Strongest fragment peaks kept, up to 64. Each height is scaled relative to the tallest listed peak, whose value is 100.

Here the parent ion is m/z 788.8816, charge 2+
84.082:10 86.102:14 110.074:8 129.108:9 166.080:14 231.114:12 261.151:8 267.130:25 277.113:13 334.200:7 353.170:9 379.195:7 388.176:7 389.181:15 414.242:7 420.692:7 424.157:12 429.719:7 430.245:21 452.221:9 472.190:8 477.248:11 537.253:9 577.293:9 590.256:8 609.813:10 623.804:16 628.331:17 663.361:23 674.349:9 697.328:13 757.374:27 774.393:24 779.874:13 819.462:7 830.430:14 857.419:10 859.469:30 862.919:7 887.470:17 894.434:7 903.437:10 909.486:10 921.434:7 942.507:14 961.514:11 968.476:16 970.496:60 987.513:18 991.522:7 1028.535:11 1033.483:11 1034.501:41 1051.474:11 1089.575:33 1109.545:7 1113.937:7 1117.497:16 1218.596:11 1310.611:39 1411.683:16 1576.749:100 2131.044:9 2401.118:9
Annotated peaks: 267.130: y2 +TF; 414.242: b3 +REK; 774.393: b6 +MTQ; 887.470: b7 +I; 1034.501: b8 +M[Oxidation]; 1310.611: b10 +FE; 697.328: b11-H2O++; 859.469: a7; 779.874: precursor-H2O++; 389.181: EKM internal
Putative IDs:
1. REKMTQIM[Oxidation]FETF [99%]
PTMs: oxidation on M8
Monoisotopic mass: 1575.7425 Da
Explained intensity: 23%
Precursor neutral mass: 1575.749 Da
Order taken from the database: R1-K3, M4-Q6, F9-E10, T11-F12

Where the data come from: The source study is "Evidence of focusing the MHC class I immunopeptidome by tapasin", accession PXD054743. Sample source (organism): Homo sapiens. Experimental condition: strain: LCL 721.220; material: B-lymphoblast cell line; genotype: HLA-B*44:05 with tapasin; extract: MHC class I immunoaffinity purified peptides, acid eluted; fraction: 2. No protease digestion was performed before the peptides were measured. The experiment used TripleTOF 5600 as its mass spectrometer.